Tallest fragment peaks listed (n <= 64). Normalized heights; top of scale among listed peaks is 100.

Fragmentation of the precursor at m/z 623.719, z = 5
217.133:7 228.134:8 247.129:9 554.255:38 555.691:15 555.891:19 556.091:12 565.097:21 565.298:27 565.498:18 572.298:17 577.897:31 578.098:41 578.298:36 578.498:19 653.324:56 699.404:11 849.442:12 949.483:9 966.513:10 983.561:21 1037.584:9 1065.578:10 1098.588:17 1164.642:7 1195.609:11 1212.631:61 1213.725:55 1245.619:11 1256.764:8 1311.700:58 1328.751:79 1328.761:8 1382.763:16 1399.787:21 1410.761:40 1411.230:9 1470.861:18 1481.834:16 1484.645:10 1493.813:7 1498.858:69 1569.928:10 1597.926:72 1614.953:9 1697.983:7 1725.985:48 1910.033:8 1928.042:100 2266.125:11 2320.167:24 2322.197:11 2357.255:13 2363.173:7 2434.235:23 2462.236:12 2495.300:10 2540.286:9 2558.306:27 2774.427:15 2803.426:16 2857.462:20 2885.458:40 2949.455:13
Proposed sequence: IC[+57.0215]LKDLEEDHAC[+57.0215]IPIKKSDPVVSYRE (60%)
Precursor neutral mass: 3113.559 Da
Peak identities: [(554.255, "y4"), (653.324, "y5"), (849.442, "y7"), (1484.645, "b12"), (2266.125, "b19"), (2363.173, "b20"), (2434.235, "a21"), (2462.236, "b21")]

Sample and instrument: Species sampled: Homo sapiens. Sample details: strain: HEK 293T cells (expression host); material: purified recombinant Sgk3 protein; extract: GluC digest. enzyme=Glu-C. The data come from Q Exactive. Fragments with a clear isotope pattern were recalculated as singly charged ions.